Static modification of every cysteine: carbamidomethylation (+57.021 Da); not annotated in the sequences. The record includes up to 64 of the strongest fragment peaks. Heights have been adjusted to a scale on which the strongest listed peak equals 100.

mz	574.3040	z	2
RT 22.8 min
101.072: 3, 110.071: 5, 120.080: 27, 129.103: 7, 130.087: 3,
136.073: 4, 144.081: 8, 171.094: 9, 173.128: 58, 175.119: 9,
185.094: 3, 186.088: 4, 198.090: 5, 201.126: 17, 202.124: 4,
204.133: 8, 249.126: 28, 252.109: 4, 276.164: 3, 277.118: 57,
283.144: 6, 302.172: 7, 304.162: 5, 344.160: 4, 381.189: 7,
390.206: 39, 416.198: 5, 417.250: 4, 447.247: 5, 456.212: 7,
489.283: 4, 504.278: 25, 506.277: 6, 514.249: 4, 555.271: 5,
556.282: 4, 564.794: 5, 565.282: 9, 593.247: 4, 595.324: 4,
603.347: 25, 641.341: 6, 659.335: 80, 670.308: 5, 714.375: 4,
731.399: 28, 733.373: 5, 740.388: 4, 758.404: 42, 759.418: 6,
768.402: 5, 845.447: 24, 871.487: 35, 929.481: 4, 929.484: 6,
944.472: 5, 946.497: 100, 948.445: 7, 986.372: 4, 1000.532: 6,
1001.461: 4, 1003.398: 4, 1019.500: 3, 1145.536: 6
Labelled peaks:
m/z 204.133: y2
m/z 659.335: y6
m/z 758.404: y7
m/z 871.487: y8
m/z 1000.532: y9
m/z 277.118: b2
m/z 390.206: b3
m/z 944.472: b8
m/z 129.103: y1-H2O
m/z 130.087: y1-NH3
m/z 740.388: y7-H2O
m/z 249.126: a2
m/z 456.212: int PDKD
m/z 120.080: immonium F
Peptide call: FEIVPDKDGK [very high]
Modified residues: none | Formula: C52H82N12O17 | Intensity explained: 41% | Backbone bonds with an ion: 5 of 9 | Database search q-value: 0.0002 | Precursor neutral mass: 1146.593 Da | Order not fixed by the main ion series: P5-D8, G9-K10

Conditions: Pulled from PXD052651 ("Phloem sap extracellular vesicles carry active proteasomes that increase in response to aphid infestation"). The analysed material came from Cucumis melo var. momordica. Recorded for this sample: material: phloem sap extracellular vesicles. Cleaved with trypsin. The instrument was TripleTOF 5600.